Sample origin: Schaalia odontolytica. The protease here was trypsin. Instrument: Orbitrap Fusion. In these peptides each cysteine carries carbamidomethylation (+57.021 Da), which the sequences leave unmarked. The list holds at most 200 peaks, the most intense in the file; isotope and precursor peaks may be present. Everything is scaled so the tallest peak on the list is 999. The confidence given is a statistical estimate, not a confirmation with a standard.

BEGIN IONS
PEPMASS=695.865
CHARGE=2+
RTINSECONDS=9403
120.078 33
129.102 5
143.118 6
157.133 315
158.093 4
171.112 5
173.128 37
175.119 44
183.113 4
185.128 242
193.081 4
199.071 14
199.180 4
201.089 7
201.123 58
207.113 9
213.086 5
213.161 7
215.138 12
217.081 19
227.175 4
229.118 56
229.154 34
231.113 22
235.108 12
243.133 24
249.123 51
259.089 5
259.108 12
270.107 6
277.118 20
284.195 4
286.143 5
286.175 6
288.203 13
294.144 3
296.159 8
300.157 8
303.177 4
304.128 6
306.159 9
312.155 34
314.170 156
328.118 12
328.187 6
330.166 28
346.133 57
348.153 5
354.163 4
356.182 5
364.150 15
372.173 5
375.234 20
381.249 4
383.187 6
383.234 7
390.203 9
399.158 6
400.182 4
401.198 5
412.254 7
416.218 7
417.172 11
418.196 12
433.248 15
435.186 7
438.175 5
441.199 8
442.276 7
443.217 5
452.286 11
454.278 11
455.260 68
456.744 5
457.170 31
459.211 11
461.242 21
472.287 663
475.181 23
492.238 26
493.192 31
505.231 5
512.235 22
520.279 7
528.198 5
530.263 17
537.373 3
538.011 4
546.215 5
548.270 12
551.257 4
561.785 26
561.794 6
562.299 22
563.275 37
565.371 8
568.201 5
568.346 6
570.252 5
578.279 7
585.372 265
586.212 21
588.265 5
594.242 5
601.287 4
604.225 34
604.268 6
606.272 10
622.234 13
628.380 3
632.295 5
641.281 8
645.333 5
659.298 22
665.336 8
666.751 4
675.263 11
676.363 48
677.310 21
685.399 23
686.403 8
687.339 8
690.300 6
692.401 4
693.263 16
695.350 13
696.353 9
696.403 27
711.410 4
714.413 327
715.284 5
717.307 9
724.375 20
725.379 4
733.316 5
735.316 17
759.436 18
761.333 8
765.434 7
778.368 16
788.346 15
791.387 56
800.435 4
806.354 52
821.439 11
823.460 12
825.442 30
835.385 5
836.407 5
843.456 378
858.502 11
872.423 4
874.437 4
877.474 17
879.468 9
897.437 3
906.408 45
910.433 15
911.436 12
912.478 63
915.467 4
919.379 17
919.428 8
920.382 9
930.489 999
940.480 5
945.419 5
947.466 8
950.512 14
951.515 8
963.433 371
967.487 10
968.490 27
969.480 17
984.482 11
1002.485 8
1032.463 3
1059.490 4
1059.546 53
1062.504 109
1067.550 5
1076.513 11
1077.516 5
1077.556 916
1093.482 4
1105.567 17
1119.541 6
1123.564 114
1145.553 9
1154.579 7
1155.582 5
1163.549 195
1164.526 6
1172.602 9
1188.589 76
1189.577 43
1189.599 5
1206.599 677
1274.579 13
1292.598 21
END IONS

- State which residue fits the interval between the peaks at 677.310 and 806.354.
  The spacing comes out at 129.044. That corresponds to glutamate (E), residue mass 129.043.

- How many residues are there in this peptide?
  Peptide length = 12 residues.

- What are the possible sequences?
  AIEFSEEIPSLR, secure

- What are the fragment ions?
  175.119 [y1], 288.203 [y2], 375.234 [y3], 472.287 [y4], 585.372 [y5], 714.413 [y6], 843.456 [y7], 930.489 [y8], 1077.556 [y9], 1206.599 [y10], 185.128 [b2], 314.170 [b3], 461.242 [b4], 548.270 [b5], 677.310 [b6], 806.354 [b7], 158.093 [y1-NH3], 454.278 [y4-H2O], 455.260 [y4-NH3], 568.346 [y5-NH3], 825.442 [y7-H2O], 912.478 [y8-H2O], 456.744 [y8-H2O^2], 1059.546 [y9-H2O], 1188.589 [y10-H2O], 1189.577 [y10-NH3], 296.159 [b3-H2O], 530.263 [b5-H2O], 659.298 [b6-H2O], 788.346 [b7-H2O], 157.133 [a2], 286.175 [a3], 520.279 [a5], 173.128 [internal-SL-CO], 183.113 [internal-SL-H2O], 199.071 [internal-SE-H2O], 201.123 [internal-SL], 207.113 [internal-FS-CO], 215.138 [internal-IE-CO], 217.081 [internal-SE], 235.108 [internal-FS], 243.133 [internal-IE], 249.123 [internal-EF-CO], 259.108 [internal-EF-H2O], 277.118 [internal-EF], 354.163 [internal-EEI-H2O], 364.150 [internal-EFS], 372.173 [internal-EEI], 390.203 [internal-IEF], 459.211 [internal-SEEI], 493.192 [internal-EFSE], 1189.599 [y10-H2O iso1]

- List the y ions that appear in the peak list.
  y1, y2, y3, y4, y5, y6, y7, y8, y9 and y10.

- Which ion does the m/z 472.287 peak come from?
  The ion at m/z 472.287 is y4, corresponding to the last 4 residues (PSLR), charge 1+.

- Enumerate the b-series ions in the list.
  b2, b3, b4, b5, b6 and b7.